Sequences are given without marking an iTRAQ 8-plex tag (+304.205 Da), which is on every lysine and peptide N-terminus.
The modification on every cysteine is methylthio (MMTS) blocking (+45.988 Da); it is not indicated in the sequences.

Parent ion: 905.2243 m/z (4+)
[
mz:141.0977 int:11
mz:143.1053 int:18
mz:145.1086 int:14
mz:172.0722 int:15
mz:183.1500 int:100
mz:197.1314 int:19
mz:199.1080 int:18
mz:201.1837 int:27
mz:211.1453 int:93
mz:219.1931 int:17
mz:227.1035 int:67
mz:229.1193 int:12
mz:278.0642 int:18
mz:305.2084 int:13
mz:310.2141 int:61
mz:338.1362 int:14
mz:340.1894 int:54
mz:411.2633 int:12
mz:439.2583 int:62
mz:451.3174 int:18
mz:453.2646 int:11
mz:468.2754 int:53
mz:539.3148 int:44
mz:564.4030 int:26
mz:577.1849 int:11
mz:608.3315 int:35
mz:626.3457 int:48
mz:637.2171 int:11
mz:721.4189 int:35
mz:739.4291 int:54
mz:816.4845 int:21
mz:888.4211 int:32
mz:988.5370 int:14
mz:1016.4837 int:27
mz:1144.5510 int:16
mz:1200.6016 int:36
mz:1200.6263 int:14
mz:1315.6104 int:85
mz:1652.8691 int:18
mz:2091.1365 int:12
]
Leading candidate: YASICQQNGIVPIVEPEILPDGDHDLK
Confidence in the match: secure, 99%
Modified residues: only the fixed ones; Chemical formula: C146[13C]14H257N39[15N]2O49S2; Monoisotopic mass: 3616.8731 Da; Mass error: -1.4 ppm; Share of listed intensity explained: 84%; Cleavages seen: 15 of 26
Ions assigned: {"172.0722": "int(NG)", "183.1500": "int(PI-CO)", "199.1080": "int(EP-CO)", "211.1453": "int(PI)", "227.1035": "int(EP)", "229.1193": "int(VE)", "278.0642": "int(CQ)", "310.2141": "int(IVP)", "340.1894": "int(PEI)", "439.2583": "int(PIVE)", "451.3174": "y1", "468.2754": "b1", "539.3148": "b2", "564.4030": "y2", "608.3315": "b3-H2O", "626.3457": "b3", "637.2171": "int(PDGDHD)", "721.4189": "b4-H2O", "739.4291": "b4", "816.4845": "y4", "888.4211": "b5", "988.5370": "y6", "1016.4837": "b6", "1144.5510": "b7", "1200.6263": "y8", "1315.6104": "b9", "1652.8691": "y12", "2091.1365": "y16"}

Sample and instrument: The sample analysed here came from Homo sapiens. The study examines how the proteome of the human lung adenocarcinoma cell line Calu-3 changes on SARS-CoV-2 infection. Infection was done with and without calpeptin, a cysteine protease inhibitor that acts on the viral protease Mpro and on host cathepsin L and calpain. Each sample was fractionated, apparently by cation exchange, and the fractions were analysed by LC-MS/MS. Recorded for this sample: strain: Calu-3; material: cells. The digestion used trypsin. These spectra were measured on TripleTOF 5600.